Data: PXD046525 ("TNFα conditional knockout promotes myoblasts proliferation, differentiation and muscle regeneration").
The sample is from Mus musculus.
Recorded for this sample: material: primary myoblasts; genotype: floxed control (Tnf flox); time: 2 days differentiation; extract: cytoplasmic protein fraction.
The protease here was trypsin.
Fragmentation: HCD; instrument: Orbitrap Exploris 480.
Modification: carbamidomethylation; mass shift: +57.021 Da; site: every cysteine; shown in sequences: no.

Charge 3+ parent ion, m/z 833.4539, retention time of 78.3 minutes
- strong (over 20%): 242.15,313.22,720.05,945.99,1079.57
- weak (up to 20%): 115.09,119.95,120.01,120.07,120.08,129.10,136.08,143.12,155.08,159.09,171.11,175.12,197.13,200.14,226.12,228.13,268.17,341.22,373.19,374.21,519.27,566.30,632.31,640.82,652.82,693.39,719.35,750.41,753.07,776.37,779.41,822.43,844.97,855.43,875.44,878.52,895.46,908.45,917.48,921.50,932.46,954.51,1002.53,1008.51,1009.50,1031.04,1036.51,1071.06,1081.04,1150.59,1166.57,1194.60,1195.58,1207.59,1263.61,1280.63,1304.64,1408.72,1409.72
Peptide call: IGAVPGIGPSLQKPFQEYLEAQR [99%]
Mods: none | Molecular formula: C114H180N30O33 | Error: +2.8 ppm | Matched intensity: 59% | Bonds covered: 14 of 22 | Measured neutral mass: 2497.340 Da | Residues whose order the peaks leave open: I1-G2, P9-Q12, P14-F15, Y18-E20, A21-Q22
Fragment assignments: 120.08 -> imm F, 136.08 -> imm Y, 143.12 -> a2, 155.08 -> internal PG, 171.11 -> b2, 175.12 -> y1, 197.13 -> internal VP, 228.13 -> internal GAV, 242.15 -> b3, 268.17 -> internal AVP, 313.22 -> a4, 341.22 -> b4, 373.19 -> internal PFQ, 374.21 -> y3, 632.31 -> y10-NH3(2+), 640.82 -> y10(2+), 753.07 -> y20(3+), 779.41 -> y6, 908.45 -> y7, 917.48 -> y15(2+), 945.99 -> y16(2+), 1002.53 -> y17(2+), 1031.04 -> y18(2+), 1036.51 -> y8, 1071.06 -> y19-NH3(2+), 1079.57 -> y19(2+), 1263.61 -> y10-NH3, 1280.63 -> y10, 1408.72 -> y11, 1409.72 -> y11 13C